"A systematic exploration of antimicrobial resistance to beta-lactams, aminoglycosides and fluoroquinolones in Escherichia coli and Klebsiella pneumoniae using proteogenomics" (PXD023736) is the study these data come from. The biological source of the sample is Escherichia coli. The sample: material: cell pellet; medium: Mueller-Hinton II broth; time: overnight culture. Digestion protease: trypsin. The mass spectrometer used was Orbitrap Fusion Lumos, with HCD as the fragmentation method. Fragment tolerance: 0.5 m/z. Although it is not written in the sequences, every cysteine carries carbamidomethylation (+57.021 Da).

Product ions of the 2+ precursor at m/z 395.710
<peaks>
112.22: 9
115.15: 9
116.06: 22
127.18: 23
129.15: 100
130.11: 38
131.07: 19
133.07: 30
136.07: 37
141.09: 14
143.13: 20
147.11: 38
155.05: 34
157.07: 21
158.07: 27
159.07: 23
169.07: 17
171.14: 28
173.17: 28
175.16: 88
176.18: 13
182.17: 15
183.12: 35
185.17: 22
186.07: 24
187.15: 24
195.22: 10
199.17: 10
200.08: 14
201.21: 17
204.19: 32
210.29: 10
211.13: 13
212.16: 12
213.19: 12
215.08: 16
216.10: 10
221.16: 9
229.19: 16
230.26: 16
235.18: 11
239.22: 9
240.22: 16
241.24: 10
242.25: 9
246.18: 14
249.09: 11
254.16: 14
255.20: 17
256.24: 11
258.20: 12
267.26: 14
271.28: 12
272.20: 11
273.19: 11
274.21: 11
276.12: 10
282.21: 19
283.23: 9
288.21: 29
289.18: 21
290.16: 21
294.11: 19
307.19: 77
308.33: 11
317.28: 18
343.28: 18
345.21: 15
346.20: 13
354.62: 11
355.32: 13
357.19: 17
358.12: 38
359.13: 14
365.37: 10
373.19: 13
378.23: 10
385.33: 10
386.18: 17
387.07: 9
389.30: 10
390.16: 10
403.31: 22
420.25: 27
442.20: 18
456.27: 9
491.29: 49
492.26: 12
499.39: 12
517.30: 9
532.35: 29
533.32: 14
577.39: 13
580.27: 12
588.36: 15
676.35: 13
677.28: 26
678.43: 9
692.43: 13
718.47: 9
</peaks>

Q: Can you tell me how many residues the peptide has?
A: The peptide has 7 residues.

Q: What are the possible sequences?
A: EAVALCK, 98%

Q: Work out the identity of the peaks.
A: y1-H2O+ 129.15; y1+ 147.11; a2+ 173.17; b2-H2O+ 183.12; b2+ 201.21; b3-H2O+ 282.21; y2+ 307.19; y3+ 420.25; y4+ 491.29; y4+ iso1 492.26

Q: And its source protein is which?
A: Hexitol phosphatase B (hxpB, Q7ADF8), residues 99 to 105.

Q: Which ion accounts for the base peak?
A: The ion at m/z 129.15 is y1-H2O+, corresponding to the last residue (K), charge 1+ after loss of water.

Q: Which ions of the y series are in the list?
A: y1, y2, y3 and y4.

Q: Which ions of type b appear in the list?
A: b2.